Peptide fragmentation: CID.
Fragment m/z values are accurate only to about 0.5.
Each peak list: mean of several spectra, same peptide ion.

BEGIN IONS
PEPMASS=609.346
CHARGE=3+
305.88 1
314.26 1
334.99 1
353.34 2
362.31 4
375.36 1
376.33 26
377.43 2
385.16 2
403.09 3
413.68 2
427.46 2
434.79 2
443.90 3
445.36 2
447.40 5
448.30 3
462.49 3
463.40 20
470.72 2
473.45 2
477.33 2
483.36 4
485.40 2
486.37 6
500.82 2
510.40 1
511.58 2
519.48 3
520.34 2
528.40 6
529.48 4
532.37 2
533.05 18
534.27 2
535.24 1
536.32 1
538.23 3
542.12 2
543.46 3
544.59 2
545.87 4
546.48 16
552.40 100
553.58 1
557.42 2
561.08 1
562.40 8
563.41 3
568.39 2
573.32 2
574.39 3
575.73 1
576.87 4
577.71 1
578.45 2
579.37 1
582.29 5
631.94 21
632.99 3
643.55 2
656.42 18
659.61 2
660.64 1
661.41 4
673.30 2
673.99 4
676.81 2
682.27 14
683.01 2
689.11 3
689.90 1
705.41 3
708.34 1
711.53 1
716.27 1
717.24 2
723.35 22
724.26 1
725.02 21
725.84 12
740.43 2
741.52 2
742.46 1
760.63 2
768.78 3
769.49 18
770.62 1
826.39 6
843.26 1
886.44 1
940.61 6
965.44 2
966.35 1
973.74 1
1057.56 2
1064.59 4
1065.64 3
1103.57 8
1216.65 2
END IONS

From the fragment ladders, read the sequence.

The precursor, m/z 609.346 with charge state 3+, has neutral mass 1825.016 Da.

In the y series, reading runs from the C-terminus and begins at water plus a proton (19.018):
y1 376.33: +357.31 = K(+229.16)
y2 463.40: +87.07 = S
y4 723.35: +259.95 = perhaps E + M, or F + L/I, or L/I + M(+15.99), or P + Y (order unknown)
y ion 1057.56: +334.21 = a gap that this step does not resolve
The whole peptide (MH+) lies 768.46 above the last y ion, matching a gap that this step does not resolve

Reading from the N-terminal end, the b series starts at a proton (1.007):
b ion 486.37: +485.36 = maybe Q + Q, after taking off the terminal +229.16
b ion 656.42: +170.05 = perhaps A + V, or G + L/I (order unknown)
b ion 769.49: +113.07 = L/I
b ion 826.39: +56.90 = G
b ion 940.61: +114.22 = N
b ion 1103.57: +162.96 = Y
b ion 1216.65: +113.08 = L/I
Step from the final b ion to the whole peptide (MH+ - H2O): 591.36 = a gap that this step does not resolve

Joining the ladders at b 1216.65 and y 463.40: 146.98 = maybe F, or M(+15.99)

These steps get as far as <485.36><170.05>LGNYL<146.98>SK[TMT6plex], leaving the gaps open. Read L as L or I.

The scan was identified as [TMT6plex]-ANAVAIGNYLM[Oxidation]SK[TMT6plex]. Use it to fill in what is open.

- [TMT6plex]-ANA: calculated 485.280, observed 485.36
- VA: calculated 170.106, observed 170.05
- M[Oxidation]: calculated 147.035, observed 146.98
Total: 1825.017 Da calculated, 1825.016 Da from the precursor.

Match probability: 99%
Annotation:
376.33  y1
377.43  y1 iso1
463.40  y2
486.37  b3
500.82  y6^2+
552.40  b9^2+
656.42  b5
682.27  b11^2+
705.41  y4-H2O
723.35  y4
724.26  y4 iso1
769.49  b6
770.62  b6 iso1
826.39  b7
940.61  b8
1057.56  y7
1103.57  b9
1216.65  b10